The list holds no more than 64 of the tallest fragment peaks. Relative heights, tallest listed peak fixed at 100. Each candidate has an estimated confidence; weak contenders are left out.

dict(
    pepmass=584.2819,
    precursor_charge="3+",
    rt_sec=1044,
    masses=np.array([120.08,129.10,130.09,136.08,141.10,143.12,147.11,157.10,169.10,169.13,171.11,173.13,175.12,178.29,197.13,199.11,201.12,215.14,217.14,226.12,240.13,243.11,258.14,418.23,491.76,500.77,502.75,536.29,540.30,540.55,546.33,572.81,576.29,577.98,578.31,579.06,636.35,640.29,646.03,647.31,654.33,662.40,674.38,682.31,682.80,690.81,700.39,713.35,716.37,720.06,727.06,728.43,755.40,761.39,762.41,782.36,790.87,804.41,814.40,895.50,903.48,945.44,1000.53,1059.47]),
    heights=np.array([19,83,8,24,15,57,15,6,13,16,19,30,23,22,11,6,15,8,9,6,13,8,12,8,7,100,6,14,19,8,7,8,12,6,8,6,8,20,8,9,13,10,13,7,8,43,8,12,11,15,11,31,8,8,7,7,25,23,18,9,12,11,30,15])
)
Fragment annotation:
m/z 136.08: Imm-Y
m/z 143.12: a2
m/z 171.11: b2
m/z 175.12: y1
m/z 240.13: b3-18
m/z 258.14: b3
m/z 576.29: y4
m/z 640.29: y10^2
m/z 690.81: y11^2
m/z 713.35: y5
m/z 782.36: y13-17^2
m/z 790.87: y13^2
m/z 814.40: y6
m/z 945.44: y7
m/z 1059.47: y8
Call: AVSITGYNMTHNTWR
Certainty: high, 99%
Modified residues: none
Elemental formula: C76H115N23O23S
Monoisotopic mass: 1749.8257 Da
Mass error: -1.0 ppm
Share of listed intensity explained: 30%
Backbone bonds with an ion: 10 of 14
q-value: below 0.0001

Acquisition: Organism: Mus musculus. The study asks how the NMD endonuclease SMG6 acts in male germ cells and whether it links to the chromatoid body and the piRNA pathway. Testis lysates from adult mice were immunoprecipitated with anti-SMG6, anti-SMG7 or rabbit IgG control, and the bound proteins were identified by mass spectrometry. Sample conditions: material: chromatoid body from testis; genotype: control (Smg6 floxed, Ngn3-Cre negative); extract: DDX4 immunoprecipitation (chromatoid body isolation). Proteins were cut into peptides with trypsin. For these measurements the instrument was LTQ Orbitrap Elite and fragmentation was done by HCD.